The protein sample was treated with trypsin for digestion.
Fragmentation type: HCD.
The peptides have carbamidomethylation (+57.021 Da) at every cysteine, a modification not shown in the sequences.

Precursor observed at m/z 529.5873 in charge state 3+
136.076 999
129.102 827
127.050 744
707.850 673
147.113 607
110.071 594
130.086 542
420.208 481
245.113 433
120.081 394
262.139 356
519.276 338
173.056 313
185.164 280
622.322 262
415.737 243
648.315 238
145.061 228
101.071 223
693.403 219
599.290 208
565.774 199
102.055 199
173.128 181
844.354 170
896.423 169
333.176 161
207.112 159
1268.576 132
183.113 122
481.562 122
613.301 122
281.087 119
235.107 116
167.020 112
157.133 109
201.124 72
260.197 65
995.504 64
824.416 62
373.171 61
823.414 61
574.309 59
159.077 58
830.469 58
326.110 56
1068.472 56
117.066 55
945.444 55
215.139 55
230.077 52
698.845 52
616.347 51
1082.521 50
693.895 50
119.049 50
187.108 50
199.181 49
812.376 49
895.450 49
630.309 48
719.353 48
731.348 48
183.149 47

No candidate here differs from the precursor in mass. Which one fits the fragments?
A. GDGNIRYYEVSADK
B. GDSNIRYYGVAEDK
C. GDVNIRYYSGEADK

A (GDGNIRYYEVSADK). Matched b and y ions stand at 13 for A, 4 for B and 5 for C.

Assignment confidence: 99%
Identified fragments:
- 102.06: immonium E
- 129.10: y1-18
- 130.09: y1-17
- 136.08: immonium Y
- 145.06: a2
- 147.11: y1
- 159.08: int. SA
- 173.06: b2
- 187.11: int. VS
- 230.08: b3
- 245.11: y2-17
- 262.14: y2
- 326.11: b4-18
- 333.18: y3
- 373.17: int. VSAD
- 420.21: y4
- 519.28: y5
- 565.77: y9^2
- 613.30: b6
- 622.32: y10^2
- 630.31: y6-18
- 648.32: y6
- 698.85: y12-18^2
- 707.85: y12^2
- 1068.47: b9